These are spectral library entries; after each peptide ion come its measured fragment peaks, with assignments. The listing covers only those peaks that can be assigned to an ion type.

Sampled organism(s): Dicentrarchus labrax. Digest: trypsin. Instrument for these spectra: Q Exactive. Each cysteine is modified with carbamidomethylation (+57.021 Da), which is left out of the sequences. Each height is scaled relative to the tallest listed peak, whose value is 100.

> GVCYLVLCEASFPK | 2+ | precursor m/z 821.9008
peak 1327.6724 / 25 (y11 M+1)
peak 1326.6776 / 24 (y11)
peak 1163.6095 / 28 (y10)
peak 1050.5276 / 77 (y9)
peak 951.4630 / 80 (y8)
peak 838.3738 / 47 (y7)
peak 549.3043 / 19 (y5)
peak 480.1920 / 17 (b4)
peak 478.2656 / 19 (y4)
peak 437.1849 / 41 (int(CYL))
peak 391.2346 / 19 (y3)
peak 361.1172 / 20 (int(CEA))
peak 317.1286 / 66 (b3)
peak 244.1650 / 67 (y2)
peak 226.1551 / 18 (y2-H2O)
peak 157.0975 / 19 (b2)
peak 147.1127 / 47 (y1)
peak 136.0756 / 74 (immonium Y)
peak 133.0431 / 100 (immonium C(cam))
peak 129.1023 / 74 (a2)
peak 120.0810 / 60 (immonium F)
Assignment confidence: very strong

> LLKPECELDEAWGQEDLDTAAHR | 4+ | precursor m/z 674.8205
peak 1212.5608 / 58 (y11)
peak 1027.4806 / 60 (y9)
peak 898.4374 / 59 (y8)
peak 870.4387 / 35 (b7)
peak 783.4113 / 48 (y7)
peak 744.2868 / 26 (int(PECELD))
peak 699.8235 / 22 (y12^2)
peak 691.8121 / 15 (y12-NH3^2 M+1)
peak 691.3105 / 15 (y12-NH3^2)
peak 670.3264 / 71 (y6)
peak 629.2604 / 18 (int(PECEL))
peak 606.7841 / 23 (y11^2)
peak 555.3005 / 76 (y5)
peak 516.1753 / 26 (int(PECE))
peak 454.2521 / 33 (y4)
peak 387.1327 / 16 (int(PEC))
peak 383.2148 / 34 (y3)
peak 316.1139 / 23 (int(DEA))
peak 315.1302 / 43 (int(GQE))
peak 312.1775 / 28 (y2)
peak 227.1754 / 74 (b2)
peak 199.1806 / 100 (a2)
Assignment confidence: very strong